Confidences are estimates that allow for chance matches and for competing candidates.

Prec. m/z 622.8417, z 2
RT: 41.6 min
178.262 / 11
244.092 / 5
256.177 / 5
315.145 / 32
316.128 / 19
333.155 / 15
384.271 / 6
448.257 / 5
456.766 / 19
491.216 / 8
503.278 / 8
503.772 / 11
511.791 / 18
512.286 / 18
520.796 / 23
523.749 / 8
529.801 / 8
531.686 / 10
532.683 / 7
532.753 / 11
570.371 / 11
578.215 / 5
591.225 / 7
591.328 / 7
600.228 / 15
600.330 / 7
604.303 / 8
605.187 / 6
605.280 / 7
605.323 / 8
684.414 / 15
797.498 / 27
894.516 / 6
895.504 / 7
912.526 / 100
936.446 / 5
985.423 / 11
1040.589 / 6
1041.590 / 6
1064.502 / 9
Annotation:
244.092	internal DQ
256.177	b2
315.145	y2-H2O
316.128	y2-NH3
333.155	y2
384.271	b3
448.257	b8-NH3++
456.766	b8++
511.791	b9-H2O++
512.286	b9-NH3++
520.796	b9++
570.371	b5
684.414	b6
797.498	b7
894.516	b8-H2O
895.504	b8-NH3
912.526	b8
1040.589	b9
1041.590	b9 isotope
Possible peptides:
  RVKSVNLDQW - very high
Formula: C55H89N17O16
Calculated mass: 1243.6673 Da
Intensity explained: 66%
Backbone bonds with an ion: 7 of 9
Order not fixed by the main ion series: R1-V2, S4-V5

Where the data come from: The biological source of the sample is Homo sapiens. Recorded for this sample: material: brain tumor tissue; clinical group: medulloblastoma; extract: HLA class I immunoprecipitation (W6/32). Digestion: none; peptides measured without protease treatment. Recorded with CID fragmentation (instrument: Orbitrap Fusion Lumos).